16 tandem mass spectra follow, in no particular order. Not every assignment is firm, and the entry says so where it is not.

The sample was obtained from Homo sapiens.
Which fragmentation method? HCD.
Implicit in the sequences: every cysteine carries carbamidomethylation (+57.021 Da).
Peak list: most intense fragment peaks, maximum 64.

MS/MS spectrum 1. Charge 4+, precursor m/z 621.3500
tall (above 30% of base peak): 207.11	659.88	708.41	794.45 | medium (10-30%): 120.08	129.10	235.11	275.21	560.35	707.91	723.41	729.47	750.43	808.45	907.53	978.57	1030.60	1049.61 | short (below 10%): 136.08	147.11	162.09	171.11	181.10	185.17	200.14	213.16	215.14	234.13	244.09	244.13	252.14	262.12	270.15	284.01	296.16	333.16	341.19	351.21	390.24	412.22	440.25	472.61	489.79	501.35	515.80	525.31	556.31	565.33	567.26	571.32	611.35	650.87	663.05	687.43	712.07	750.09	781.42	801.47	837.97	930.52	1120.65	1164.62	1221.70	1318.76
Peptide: [+42.0106]-GLNVLRIINEPTAAAIAYGLDKK
Probability: 90%
Next best: none
Bond coverage: 14 of 22
Annotation:
129.10	y(1)-H2O
136.08	imm(Y)
147.11	y(1)
171.11	GL internal
185.17	VL-CO internal
207.11	AY-CO internal
213.16	VL internal
235.11	AY internal
244.09	NE internal
244.13	DK internal
252.14	PTA-H2O internal
270.15	PTA internal
275.21	y(2)
341.19	PTAA internal
390.24	y(3)
412.22	PTAAA internal
440.25	y(13)+++
489.79	y(9)++
525.31	y(10)++
560.35	y(5)
611.35	y(12)++
650.87	y(13)-H2O++
659.88	y(13)++
708.41	b(13)-H2O++
723.41	y(6)
781.42	y(15)++
794.45	y(7)
837.97	y(16)++
907.53	y(8)
978.57	y(9)
1049.61	y(10)
1120.65	y(11)
1221.70	y(12)
1318.76	y(13)

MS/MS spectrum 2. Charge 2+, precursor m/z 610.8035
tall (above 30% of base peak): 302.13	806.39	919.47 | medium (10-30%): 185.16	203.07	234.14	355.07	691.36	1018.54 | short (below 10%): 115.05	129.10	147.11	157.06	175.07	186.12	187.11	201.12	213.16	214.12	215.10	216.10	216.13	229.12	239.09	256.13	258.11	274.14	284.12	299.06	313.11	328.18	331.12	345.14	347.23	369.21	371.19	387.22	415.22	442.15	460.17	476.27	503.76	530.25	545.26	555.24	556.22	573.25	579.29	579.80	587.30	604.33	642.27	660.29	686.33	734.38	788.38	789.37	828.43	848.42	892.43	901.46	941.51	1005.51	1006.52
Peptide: SDVIDSQELSK
Probability: 99%
Next best: none
Bond coverage: 9 of 10
Annotation:
129.10	y(1)-H2O
147.11	y(1)
175.07	a(2)
185.16	VI-CO internal
187.11	DV-CO internal
201.12	LS internal
203.07	b(2)
213.16	VI internal
215.10	DV internal
216.10	SQ internal
216.13	y(2)-H2O
229.12	ID internal
234.14	y(2)
258.11	QE internal
274.14	a(3)
284.12	b(3)-H2O
302.13	b(3)
313.11	DSQ-H2O internal
328.18	DVI internal
331.12	DSQ internal
345.14	SQE internal
347.23	y(3)
371.19	QEL internal
387.22	a(4)
415.22	b(4)
460.17	DSQE internal
476.27	y(4)
530.25	b(5)
587.30	y(5)-NH3
604.33	y(5)
691.36	y(6)
788.38	y(7)-H2O
806.39	y(7)
901.46	y(8)-H2O
919.47	y(8)
1018.54	y(9)

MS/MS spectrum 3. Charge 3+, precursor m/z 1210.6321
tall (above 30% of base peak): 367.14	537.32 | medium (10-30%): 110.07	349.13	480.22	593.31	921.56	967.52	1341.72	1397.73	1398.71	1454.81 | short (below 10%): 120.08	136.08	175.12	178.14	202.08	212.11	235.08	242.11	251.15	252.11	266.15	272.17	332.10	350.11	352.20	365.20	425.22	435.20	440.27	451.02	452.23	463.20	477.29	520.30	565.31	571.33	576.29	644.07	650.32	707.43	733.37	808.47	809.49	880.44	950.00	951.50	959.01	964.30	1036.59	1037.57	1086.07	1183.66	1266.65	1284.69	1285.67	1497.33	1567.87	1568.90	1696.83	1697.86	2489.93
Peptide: SVLVQVYEGERAMTKDNNLLGKFDLTGIPPAPR picked at isotope +1
Probability: 40%
Next best: SVLVQVYEGERAMTKDN[+0.9840]NLLGKFDLTGIPPAPR - 20%; SVLVQVYEGERAMTKDNN[+0.9840]LLGKFDLTGIPPAPR - 15%; SVLVQ[+0.9840]VYEGERAMTKDNNLLGKFDLTGIPPAPR - 15%
Annotation (first sequence):
120.08	imm(F)
136.08	imm(Y)
175.12	y(1)
266.15	PPA internal
272.17	y(2)
440.27	y(4)
520.30	y(5)-NH3
537.32	y(5)
707.43	y(7)
808.47	y(8)
921.56	y(9)
1036.59	y(10)
1183.66	y(11)

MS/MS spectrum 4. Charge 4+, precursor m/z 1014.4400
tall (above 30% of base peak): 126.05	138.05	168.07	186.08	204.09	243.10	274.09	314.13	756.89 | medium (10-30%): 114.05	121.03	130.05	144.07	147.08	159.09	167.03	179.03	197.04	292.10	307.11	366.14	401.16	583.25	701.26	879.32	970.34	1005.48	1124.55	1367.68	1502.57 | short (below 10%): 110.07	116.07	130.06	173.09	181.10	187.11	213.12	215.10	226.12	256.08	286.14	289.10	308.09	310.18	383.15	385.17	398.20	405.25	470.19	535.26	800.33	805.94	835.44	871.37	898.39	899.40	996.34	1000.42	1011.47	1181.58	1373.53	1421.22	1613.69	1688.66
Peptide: [+42.0106]-AEASSDPGAEEREELLGPTAQWSVEDEEEAVHEQCQ
Probability: 90%
Next best: none
Bond coverage: 13 of 35
Annotation:
110.07	imm(H)
114.05	b(1)
130.05	y(1)-NH3
147.08	y(1)
159.09	imm(W)
215.10	a(2)
226.12	PGA internal
243.10	b(2)
286.14	a(3)
289.10	y(2)-H2O
307.11	y(2)
314.13	b(3)
383.15	b(4)-H2O
398.20	PTAQ internal
401.16	b(4)
470.19	b(5)-H2O
701.26	y(5)
800.33	y(6)
871.37	y(7)
1373.53	y(11)
1502.57	y(12)
1613.69	b(15)
1688.66	y(14)

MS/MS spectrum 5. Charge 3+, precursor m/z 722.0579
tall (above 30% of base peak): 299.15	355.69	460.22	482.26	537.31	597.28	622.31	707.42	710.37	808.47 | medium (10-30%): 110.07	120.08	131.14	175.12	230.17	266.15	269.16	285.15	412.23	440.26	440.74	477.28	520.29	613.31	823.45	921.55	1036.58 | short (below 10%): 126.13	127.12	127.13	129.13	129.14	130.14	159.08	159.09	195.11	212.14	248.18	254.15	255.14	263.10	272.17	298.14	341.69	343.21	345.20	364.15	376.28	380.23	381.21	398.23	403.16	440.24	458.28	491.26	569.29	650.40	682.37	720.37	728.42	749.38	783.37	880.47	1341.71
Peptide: TKDNHLLGTFDLTGIPPAPR picked at isotope +1
Probability: 90%
Next best: none
Bond coverage: 12 of 19
Annotation:
110.07	imm(H)
120.08	imm(F)
175.12	y(1)
212.14	b(2)-H2O
255.14	y(2)-NH3
266.15	PPA internal
269.16	y(5)++
272.17	y(2)
343.21	y(3)
364.15	TFD internal
440.24	b(8)++
440.26	y(4)
440.74	b(8)++ iso1
520.29	y(5)-NH3
537.31	y(5)
650.40	y(6)
707.42	y(7)
808.47	y(8)
921.55	y(9)
1036.58	y(10)
1341.71	y(13)

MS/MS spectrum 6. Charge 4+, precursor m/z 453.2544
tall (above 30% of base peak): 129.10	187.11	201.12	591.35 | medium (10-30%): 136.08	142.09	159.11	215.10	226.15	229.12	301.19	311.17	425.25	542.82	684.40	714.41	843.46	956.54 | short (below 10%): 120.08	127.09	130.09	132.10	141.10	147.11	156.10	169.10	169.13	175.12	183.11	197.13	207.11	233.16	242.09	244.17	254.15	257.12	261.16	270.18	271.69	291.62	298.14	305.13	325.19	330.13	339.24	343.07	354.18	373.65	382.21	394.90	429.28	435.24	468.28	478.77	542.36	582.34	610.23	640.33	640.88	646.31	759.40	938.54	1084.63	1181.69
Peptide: DVDISVPKIEGDLKGPK
Probability: 99%
Next best: none
Bond coverage: 14 of 16
Annotation:
129.10	y(1)-H2O
130.09	y(1)-NH3
147.11	y(1)
169.13	VP-CO internal
183.11	IS-H2O internal
187.11	a(2)
197.13	VP internal
201.12	IS internal
215.10	b(2)
226.15	y(2)-H2O
229.12	DI internal
244.17	y(2)
271.69	y(5)++
301.19	y(3)
330.13	b(3)
339.24	PKI internal
429.28	y(4)
468.28	PKIE internal
478.77	y(9)++
542.36	y(5)
542.82	y(10)++
582.34	y(11)-H2O++
591.35	y(11)++
640.33	PKIEGD internal
640.88	y(12)++
684.40	y(13)++
714.41	y(7)
843.46	y(8)
956.54	y(9)
1084.63	y(10)
1181.69	y(11)

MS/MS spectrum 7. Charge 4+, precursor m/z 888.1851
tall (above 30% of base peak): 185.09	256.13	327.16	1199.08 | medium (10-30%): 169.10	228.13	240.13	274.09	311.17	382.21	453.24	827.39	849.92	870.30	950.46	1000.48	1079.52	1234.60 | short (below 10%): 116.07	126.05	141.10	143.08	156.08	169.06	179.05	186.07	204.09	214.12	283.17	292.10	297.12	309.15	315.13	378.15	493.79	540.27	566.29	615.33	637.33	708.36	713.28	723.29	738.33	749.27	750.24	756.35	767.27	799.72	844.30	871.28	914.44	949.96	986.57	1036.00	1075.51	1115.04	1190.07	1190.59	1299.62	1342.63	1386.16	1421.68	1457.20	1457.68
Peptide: [+42.0106]-AAAAPAAAAASSEAPAASATAEPEAGDQDSREVRVLQ
Probability: 99%
Next best: none
Bond coverage: 19 of 36
Annotation:
141.10	AP-CO internal
143.08	AA internal
169.10	AP internal
185.09	b(2)
214.12	AAA internal
228.13	a(3)
240.13	AAP internal
256.13	b(3)
309.15	b(4)-H2O
311.17	AAAP internal
327.16	b(4)
382.21	PAAAA internal
453.24	PAAAAA internal
493.79	y(8)++
566.29	b(7)
615.33	y(10)++
637.33	b(8)
708.36	b(9)
799.72	y(23)+++
849.92	y(15)++
914.44	y(16)++
949.96	y(17)++
950.46	y(17)++ iso1
986.57	y(8)
1000.48	y(18)++
1036.00	y(19)++
1079.52	y(20)++
1115.04	y(21)++
1190.07	y(23)-H2O++
1199.08	y(23)++
1234.60	y(24)++
1342.63	y(26)++
1386.16	y(27)++
1421.68	y(28)++
1457.20	y(29)++

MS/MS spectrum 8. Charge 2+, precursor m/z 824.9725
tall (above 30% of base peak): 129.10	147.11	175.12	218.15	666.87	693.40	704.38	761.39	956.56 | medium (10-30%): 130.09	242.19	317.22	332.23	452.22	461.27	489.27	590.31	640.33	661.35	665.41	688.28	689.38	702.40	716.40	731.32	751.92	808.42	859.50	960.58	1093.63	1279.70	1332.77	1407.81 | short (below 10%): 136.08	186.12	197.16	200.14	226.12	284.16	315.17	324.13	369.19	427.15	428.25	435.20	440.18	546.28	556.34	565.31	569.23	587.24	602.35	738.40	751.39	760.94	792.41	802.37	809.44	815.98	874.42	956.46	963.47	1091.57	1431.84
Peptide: KIKGEHPGLSIGDVAK
Probability: 99%
Next best: none
Bond coverage: 10 of 15
Annotation:
129.10	y(1)-H2O
130.09	y(1)-NH3
147.11	y(1)
186.12	KG internal
200.14	y(2)-H2O
218.15	y(2)
242.19	b(2)
315.17	KGE internal
317.22	y(3)
324.13	GEH internal
428.25	IKGE internal
452.22	KGEH internal
489.27	y(5)
556.34	b(5)
602.35	y(6)
640.33	y(13)++
665.41	a(6)
666.87	b(13)++
689.38	y(7)
693.40	b(6)
704.38	y(14)++
716.40	b(14)++
751.92	b(15)++

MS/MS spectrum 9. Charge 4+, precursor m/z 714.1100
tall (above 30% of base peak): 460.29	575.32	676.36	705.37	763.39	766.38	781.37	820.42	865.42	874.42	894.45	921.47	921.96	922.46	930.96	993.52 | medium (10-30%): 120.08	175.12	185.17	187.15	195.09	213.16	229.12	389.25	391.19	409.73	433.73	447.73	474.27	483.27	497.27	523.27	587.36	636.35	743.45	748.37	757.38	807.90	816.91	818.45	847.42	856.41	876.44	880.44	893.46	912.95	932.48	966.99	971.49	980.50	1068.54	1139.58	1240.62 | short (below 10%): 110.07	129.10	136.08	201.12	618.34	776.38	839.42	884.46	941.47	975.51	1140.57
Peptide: [+42.0106]-HTGAVLCLVLDTPGHTAFTGSTDATIR
Probability: 90%
Next best: none
Bond coverage: 16 of 26
Annotation:
110.07	imm(H)
120.08	imm(F)
175.12	y(1)
185.17	VL-CO internal
195.09	GH internal
201.12	LD-CO internal
213.16	VL internal
229.12	LD internal
389.25	y(3)
391.19	b(7)++
447.73	b(8)++
460.29	y(4)
497.27	b(9)++
575.32	y(5)
676.36	y(6)
757.38	y(15)-H2O++
766.38	y(15)++
781.37	b(7)
807.90	y(16)-H2O++
816.91	y(16)++
820.42	y(8)
865.42	y(17)-H2O++
874.42	y(17)++
876.44	b(8)-H2O
884.46	b(17)-H2O++
893.46	b(17)++
894.45	b(8)
921.47	y(9)
921.96	y(18)-H2O++
922.46	y(18)-H2O++ iso1
930.96	y(18)++
966.99	b(18)++
971.49	y(19)-H2O++
975.51	b(9)-H2O
980.50	y(19)++
993.52	b(9)
1068.54	y(10)
1139.58	y(11)
1240.62	y(12)

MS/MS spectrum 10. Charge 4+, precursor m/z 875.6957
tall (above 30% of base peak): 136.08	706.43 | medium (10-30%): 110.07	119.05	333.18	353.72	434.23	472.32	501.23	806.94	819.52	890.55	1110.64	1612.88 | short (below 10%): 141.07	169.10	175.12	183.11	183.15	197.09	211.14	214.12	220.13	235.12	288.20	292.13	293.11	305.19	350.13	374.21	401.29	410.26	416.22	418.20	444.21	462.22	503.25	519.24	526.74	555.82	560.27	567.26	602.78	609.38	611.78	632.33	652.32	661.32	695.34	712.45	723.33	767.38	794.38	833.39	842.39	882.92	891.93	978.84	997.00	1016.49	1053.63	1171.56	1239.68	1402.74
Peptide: SGRTTGIVM[+15.9949]DSGDGVTHTVPIYEGYALPHAILR
Probability: 90%
Next best: none
Bond coverage: 13 of 32
Annotation:
110.07	imm(H)
136.08	imm(Y)
175.12	y(1)
183.15	PI-CO internal
211.14	PI internal
235.12	PH internal
288.20	y(2)
292.13	GYA internal
293.11	YE internal
305.19	y(5)++
350.13	YEG internal
353.72	y(6)++
374.21	PIY internal
401.29	y(3)
410.26	y(7)++
472.32	y(4)
503.25	PIYE internal
555.82	y(10)++
560.27	PIYEG internal
609.38	y(5)
706.43	y(6)
723.33	PIYEGY internal
806.94	y(14)++
819.52	y(7)
890.55	y(8)
1053.63	y(9)
1110.64	y(10)
1239.68	y(11)
1402.74	y(12)
1612.88	y(14)

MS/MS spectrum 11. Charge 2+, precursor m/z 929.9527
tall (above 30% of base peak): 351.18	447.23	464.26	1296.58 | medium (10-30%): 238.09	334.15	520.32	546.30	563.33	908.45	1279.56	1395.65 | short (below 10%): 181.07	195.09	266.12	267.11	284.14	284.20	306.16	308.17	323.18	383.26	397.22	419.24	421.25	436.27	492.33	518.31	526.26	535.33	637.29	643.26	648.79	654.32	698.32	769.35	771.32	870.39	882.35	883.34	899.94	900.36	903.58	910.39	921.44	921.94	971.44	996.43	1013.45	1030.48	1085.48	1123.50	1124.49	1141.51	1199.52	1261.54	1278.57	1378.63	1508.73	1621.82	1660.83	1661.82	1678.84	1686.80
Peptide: [+43.0058]-HGLLVPNNTTDQELQH
Probability: 99%
Next best: none
Bond coverage: 14 of 15
Annotation:
181.07	b(1)
238.09	b(2)
266.12	y(2)-H2O
267.11	y(2)-NH3
284.14	y(2)
284.20	GLL internal
323.18	a(3)
351.18	b(3)
383.26	GLLV internal
397.22	y(3)
436.27	a(4)
464.26	b(4)
526.26	y(4)
535.33	a(5)
563.33	b(5)
637.29	y(5)-NH3
643.26	PNNTTD internal
648.79	y(11)++
654.32	y(5)
698.32	y(12)++
769.35	y(6)
870.39	y(7)
921.44	precursor-NH3++
921.94	precursor-NH3++ iso1
971.44	y(8)
1085.48	y(9)
1199.52	y(10)
1278.57	y(11)-H2O
1279.56	y(11)-NH3
1296.58	y(11)
1378.63	y(12)-NH3
1395.65	y(12)
1508.73	y(13)
1621.82	y(14)
1660.83	y(15)-H2O
1661.82	y(15)-NH3
1678.84	y(15)
1686.80	b(15)-NH3

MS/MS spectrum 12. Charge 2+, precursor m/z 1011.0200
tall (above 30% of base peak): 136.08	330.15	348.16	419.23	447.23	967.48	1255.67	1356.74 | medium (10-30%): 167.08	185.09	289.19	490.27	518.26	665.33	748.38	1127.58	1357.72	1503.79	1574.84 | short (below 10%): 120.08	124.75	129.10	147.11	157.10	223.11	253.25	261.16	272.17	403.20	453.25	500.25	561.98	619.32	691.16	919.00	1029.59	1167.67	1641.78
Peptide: PSYVAFTPEGERLIGDAAK
Probability: 90%
Next best: none
Bond coverage: 8 of 18
Annotation:
120.08	imm(F)
129.10	y(1)-H2O
136.08	imm(Y)
147.11	y(1)
157.10	a(2)
167.08	b(2)-H2O
185.09	b(2)
289.19	y(3)
330.15	b(3)-H2O
348.16	b(3)
419.23	a(4)
447.23	b(4)
490.27	a(5)
500.25	b(5)-H2O
518.26	b(5)
665.33	b(6)
748.38	b(7)-H2O
1255.67	y(12)
1503.79	y(14)
1574.84	y(15)

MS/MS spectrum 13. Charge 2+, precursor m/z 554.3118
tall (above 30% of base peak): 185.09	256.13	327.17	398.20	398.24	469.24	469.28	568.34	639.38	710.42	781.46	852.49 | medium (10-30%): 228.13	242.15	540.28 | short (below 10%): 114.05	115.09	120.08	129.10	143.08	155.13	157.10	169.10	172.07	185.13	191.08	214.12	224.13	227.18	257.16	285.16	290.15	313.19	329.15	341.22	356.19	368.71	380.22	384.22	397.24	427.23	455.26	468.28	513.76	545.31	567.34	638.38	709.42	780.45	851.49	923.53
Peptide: [+42.0106]-AAAAAAAARPPK
Probability: 90%
Next best: none
Bond coverage: 8 of 11
Annotation:
114.05	b(1)
115.09	AA-CO internal
129.10	y(1)-H2O
143.08	AA internal
157.10	a(2)
185.09	b(2)
214.12	AAA internal
228.13	a(3)
256.13	b(3)
285.16	AAAA internal
327.17	b(4)
341.22	y(3)
398.20	b(5)
469.24	b(6)
540.28	b(7)
545.31	precursor-H2O++
639.38	y(6)
710.42	y(7)
781.46	y(8)
852.49	y(9)
923.53	y(10)

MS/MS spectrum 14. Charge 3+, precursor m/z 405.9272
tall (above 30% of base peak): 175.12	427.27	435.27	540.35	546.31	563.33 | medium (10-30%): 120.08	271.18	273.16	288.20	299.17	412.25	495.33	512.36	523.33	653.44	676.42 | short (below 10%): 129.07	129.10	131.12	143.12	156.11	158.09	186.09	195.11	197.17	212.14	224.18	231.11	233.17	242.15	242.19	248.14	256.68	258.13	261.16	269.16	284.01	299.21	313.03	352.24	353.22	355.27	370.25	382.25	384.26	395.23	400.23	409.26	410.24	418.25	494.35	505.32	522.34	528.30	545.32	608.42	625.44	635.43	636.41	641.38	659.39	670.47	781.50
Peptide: KLQGLLQFLR
Probability: 99%
Next best: none
Bond coverage: 8 of 9
Annotation:
120.08	imm(F)
158.09	y(1)-NH3
175.12	y(1)
186.09	QG internal
224.18	b(2)-H2O
233.17	FL-CO internal
242.15	LQ internal
242.19	b(2)
261.16	FL internal
271.18	y(2)-NH3
288.20	y(2)
299.17	LQG internal
352.24	b(3)-H2O
353.22	b(3)-NH3
370.25	b(3)
382.25	b(7)-H2O++
409.26	b(4)-H2O
410.24	b(4)-NH3
418.25	y(3)-NH3
427.27	b(4)
435.27	y(3)
512.36	a(5)
522.34	b(5)-H2O
523.33	b(5)-NH3
540.35	b(5)
545.32	y(4)-H2O
546.31	y(4)-NH3
563.33	y(4)
625.44	a(6)
635.43	b(6)-H2O
636.41	b(6)-NH3
653.44	b(6)
659.39	y(5)-NH3
676.42	y(5)
781.50	b(7)

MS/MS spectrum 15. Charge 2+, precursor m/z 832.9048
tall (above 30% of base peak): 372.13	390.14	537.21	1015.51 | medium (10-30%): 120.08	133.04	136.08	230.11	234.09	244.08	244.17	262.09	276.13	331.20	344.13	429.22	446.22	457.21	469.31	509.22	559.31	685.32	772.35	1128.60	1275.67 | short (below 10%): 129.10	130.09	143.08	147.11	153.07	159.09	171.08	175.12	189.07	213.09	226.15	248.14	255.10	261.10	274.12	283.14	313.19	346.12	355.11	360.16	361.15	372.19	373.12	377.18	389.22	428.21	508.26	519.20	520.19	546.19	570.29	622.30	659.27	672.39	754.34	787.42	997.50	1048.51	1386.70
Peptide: CTQFIPMDIIDSPK
Probability: 99%
Next best: none
Bond coverage: 11 of 13
Annotation:
120.08	imm(F)
129.10	y(1)-H2O
130.09	y(1)-NH3
133.04	a(1)
147.11	y(1)
226.15	y(2)-H2O
230.11	TQ internal
234.09	a(2)
244.08	b(2)-H2O
244.17	y(2)
248.14	QF-CO internal
262.09	b(2)
276.13	QF internal
313.19	y(3)-H2O
331.20	y(3)
344.13	PMD internal
360.16	MDI internal
372.13	b(3)-H2O
373.12	b(3)-NH3
377.18	TQF internal
389.22	QFI internal
390.14	b(3)
428.21	y(4)-H2O
446.22	y(4)
457.21	IPMD internal
508.26	y(9)++
509.22	a(4)
519.20	b(4)-H2O
520.19	b(4)-NH3
537.21	b(4)
559.31	y(5)
570.29	PMDII internal
672.39	y(6)
685.32	PMDIID internal
787.42	y(7)
997.50	y(9)-H2O
1015.51	y(9)
1128.60	y(10)
1275.67	y(11)
1386.70	y(12)-NH3

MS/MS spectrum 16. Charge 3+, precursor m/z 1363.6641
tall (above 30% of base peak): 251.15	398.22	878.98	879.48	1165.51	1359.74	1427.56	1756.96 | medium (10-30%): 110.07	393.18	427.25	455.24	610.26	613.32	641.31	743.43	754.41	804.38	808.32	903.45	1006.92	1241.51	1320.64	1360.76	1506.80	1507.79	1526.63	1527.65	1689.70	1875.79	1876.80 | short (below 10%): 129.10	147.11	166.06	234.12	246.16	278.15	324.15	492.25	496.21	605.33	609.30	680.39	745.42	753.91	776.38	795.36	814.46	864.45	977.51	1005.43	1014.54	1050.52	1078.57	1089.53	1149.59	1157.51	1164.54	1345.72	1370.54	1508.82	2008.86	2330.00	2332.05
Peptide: ARLVHKFDLMYAKWAFVHWYVGEGMEEGEFSEAR
Probability: 90%
Next best: none
Bond coverage: 11 of 33
Annotation:
110.07	imm(H)
246.16	y(2)
455.24	AFVH internal
609.30	y(5)
795.36	y(7)
1006.92	y(17)++
1165.51	y(20)++
1241.51	y(11)
1370.54	y(12)
1427.56	y(13)
1526.63	y(14)
1689.70	y(15)
1875.79	y(16)
1876.80	y(16) iso1
2330.00	y(20)